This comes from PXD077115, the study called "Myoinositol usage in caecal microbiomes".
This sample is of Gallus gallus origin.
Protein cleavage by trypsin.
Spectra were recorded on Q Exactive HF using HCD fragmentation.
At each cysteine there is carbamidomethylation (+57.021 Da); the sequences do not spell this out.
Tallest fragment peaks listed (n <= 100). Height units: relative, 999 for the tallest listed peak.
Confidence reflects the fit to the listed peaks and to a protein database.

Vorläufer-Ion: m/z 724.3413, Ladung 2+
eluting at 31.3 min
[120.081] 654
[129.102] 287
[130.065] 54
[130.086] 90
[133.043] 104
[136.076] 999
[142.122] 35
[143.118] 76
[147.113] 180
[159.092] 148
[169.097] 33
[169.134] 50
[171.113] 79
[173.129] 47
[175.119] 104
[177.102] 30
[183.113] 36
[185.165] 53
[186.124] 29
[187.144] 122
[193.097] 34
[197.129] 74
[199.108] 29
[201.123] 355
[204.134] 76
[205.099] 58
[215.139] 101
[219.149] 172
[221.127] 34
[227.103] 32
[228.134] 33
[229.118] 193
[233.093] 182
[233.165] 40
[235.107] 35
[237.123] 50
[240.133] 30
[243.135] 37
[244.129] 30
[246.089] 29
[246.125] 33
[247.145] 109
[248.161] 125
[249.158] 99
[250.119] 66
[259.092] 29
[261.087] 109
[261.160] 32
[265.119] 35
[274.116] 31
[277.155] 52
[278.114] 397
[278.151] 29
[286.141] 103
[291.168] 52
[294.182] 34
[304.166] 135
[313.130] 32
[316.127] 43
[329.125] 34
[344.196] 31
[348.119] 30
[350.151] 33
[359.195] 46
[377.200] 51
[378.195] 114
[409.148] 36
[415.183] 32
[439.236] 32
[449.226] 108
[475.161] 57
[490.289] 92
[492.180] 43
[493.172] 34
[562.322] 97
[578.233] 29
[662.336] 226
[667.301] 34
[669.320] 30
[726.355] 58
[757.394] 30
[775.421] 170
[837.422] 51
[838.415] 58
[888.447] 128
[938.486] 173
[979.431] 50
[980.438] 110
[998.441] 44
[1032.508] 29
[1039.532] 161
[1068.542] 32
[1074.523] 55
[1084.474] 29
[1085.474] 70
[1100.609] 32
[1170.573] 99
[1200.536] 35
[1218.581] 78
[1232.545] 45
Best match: YNMTYIGDLETK 0.99
Chemical formula: C64H98N14O22S
Monoisotopic mass: 1446.6701 Da
Precursor mass error: -1.4 ppm
Intensity explained: 38%
Cleavages seen: 9 of 11
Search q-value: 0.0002
Measured neutral mass: 1446.668 Da
Order taken from the database: Y1-N2, G7-D8
Ion assignments: 147.113: y1, 248.161: y2, 377.200: y3, 490.289: y4, 662.336: y6, 775.421: y7, 938.486: y8, 1039.532: y9, 1170.573: y10, 278.114: b2, 1200.536: b10, 129.102: y1-H2O, 130.086: y1-NH3, 359.195: y3-H2O, 261.087: b2-NH3, 493.172: b4-NH3, 250.119: a2, 286.141: int(IGD), 415.183: int(GDLE), 136.076: imm(Y)